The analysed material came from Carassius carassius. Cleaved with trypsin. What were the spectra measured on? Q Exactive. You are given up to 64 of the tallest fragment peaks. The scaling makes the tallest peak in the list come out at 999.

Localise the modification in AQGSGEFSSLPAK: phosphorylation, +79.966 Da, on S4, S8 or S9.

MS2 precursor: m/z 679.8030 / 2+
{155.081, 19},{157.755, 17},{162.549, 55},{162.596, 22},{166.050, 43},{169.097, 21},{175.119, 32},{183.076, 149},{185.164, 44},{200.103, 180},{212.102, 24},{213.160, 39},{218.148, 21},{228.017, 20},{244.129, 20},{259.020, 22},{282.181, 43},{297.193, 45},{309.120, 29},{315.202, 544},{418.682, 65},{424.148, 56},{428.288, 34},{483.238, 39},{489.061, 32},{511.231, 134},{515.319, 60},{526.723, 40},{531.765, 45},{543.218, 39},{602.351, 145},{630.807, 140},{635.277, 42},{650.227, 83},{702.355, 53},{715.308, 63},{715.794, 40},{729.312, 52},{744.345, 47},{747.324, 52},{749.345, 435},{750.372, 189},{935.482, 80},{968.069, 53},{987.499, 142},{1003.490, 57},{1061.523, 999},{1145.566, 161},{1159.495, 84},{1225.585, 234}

It sits on S4: AQGS[+79.9663]GEFSSLPAK. The modification must be on S4, not on S8, to fit y6 at 602.351 and y9 at 935.482. The evidence from y5 at 515.319, y6 at 602.351 and y9 at 935.482 fits S4 and not S9.

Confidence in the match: 0.99
Peak assignments: 1061.523 [y11-H3PO4], 315.202 [y3], 200.103 [b2], 183.076 [b2-NH3], 602.351 [y6], 1159.495 [y11], 935.482 [y9], 515.319 [y5], 297.193 [y3-H2O], 282.181 [internal LPA], 635.277 [y12-H2O++], 428.288 [y4], 169.097 [internal PA], 218.148 [y2]